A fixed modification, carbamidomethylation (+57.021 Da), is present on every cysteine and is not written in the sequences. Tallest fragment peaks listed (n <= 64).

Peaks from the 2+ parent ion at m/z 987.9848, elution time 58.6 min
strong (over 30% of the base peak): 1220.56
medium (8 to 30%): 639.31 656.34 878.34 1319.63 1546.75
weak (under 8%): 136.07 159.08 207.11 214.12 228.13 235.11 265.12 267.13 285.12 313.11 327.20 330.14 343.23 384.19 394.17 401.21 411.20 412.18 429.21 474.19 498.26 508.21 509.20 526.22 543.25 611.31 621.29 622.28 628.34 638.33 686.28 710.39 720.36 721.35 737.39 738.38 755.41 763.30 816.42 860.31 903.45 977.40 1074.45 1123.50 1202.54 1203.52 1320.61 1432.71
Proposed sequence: SAGNVNIVPGM[Dioxidation]SPNFDPVK
Est. probability: 0.90
Molecular formula: C85H135N23O29S | Calculated mass: 1973.9517 Da | Intensity explained: 75% | Bonds covered: 10 of 18 | Residues the ladder does not order: S1-A2, G3-N4, G10-M11, P13-D16, P17-K19
Ion assignments: y3+ (343.23); y7+ (816.42); y8+ (903.45); y10+ (1123.50); y11+ (1220.56); y12+ (1319.63); y13+ (1432.71); y14+ (1546.75); b2+ (159.08); b4+ (330.14); b5+ (429.21); b6+ (543.25); b7+ (656.34); b8+ (755.41); y11-H2O+ (1202.54); b4-NH3+ (313.11); b5-H2O+ (411.20); b5-NH3+ (412.18); b6-NH3+ (526.22); b7-H2O+ (638.33); b7-NH3+ (639.31); b8-H2O+ (737.39); b8-NH3+ (738.38); a5+ (401.21); a7+ (628.34); int(NV) (214.12); int(NI) (228.13); int(VNI) (327.20); int(PNFD) (474.19)

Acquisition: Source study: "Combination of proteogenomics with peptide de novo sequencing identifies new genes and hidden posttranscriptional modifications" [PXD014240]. This sample is of Sordaria macrospora origin. Sample details: strain: R19027 (wild type); genotype: wild type; genome: PRJNA391581; material: mycelium; time: 7 days; medium: BMM liquid medium; method: trypsin digestion, pH 8. Protein digestion was performed with trypsin.